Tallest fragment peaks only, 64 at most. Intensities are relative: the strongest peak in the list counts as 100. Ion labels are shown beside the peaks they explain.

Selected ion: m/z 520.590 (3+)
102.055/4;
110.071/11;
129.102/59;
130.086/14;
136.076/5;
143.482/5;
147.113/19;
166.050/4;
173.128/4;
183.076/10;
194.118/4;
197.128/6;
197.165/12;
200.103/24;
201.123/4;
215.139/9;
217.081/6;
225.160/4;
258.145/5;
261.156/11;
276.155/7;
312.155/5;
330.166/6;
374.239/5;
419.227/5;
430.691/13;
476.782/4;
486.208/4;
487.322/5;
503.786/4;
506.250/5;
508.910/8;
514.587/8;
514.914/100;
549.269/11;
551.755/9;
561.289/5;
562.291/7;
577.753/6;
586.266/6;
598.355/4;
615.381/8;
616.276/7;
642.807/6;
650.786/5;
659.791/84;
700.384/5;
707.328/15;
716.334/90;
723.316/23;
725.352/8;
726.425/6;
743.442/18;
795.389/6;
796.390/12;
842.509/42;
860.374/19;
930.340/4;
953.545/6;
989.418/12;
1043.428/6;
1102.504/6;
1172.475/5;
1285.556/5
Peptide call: none found
Neutral mass: 1558.748 Da

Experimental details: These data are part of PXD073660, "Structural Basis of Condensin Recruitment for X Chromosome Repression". Derived from Caenorhabditis elegans. Experimental condition: treatment: BS3 cross-linking; dose: 0.5 mM BS3; extract: in-gel trypsin digest of cross-linked bands. Peptides were generated by digestion with trypsin. Acquisition instrument: Orbitrap Ascend.